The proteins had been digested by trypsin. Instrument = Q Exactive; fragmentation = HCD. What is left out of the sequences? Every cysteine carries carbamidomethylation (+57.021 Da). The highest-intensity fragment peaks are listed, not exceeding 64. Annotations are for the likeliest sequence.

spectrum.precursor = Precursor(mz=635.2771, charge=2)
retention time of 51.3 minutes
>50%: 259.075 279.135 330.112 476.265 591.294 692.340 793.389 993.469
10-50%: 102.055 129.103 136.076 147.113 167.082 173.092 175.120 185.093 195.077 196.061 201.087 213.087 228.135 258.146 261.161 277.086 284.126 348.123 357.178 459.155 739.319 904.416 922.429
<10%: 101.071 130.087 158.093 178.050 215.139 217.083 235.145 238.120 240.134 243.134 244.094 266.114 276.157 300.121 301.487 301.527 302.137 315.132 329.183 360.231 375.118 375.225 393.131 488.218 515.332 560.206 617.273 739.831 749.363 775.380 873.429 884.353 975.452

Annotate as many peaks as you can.
y1 175.12 | y4 476.27 | y5 591.29 | y6 692.34 | y7 793.39 | y8 922.43 | y9 993.47 | b2 277.09 | b3 348.12 | y1-NH3 158.09 | y7-H2O 775.38 | y8-H2O 904.42 | y9-H2O 975.45 | b2-CH4SO 213.09 | b2-H2O 259.08 | b3-CH4SO 284.13 | b3-H2O 330.11 | b4-H2O 459.16 | b5-H2O 560.21 | a1 102.06 | AE-CO internal 173.09 | AE internal 201.09 | TN[Deamidated] internal 217.08 | AET internal 302.14

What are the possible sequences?
EM[Oxidation]AETTN[Deamidated]GMLR
Confidence: 99%
Close rivals: nothing close

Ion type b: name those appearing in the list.
b2 and b3.

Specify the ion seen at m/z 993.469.
m/z 993.469: y9, the last 9 residues (AETTNGMLR), charge 1+.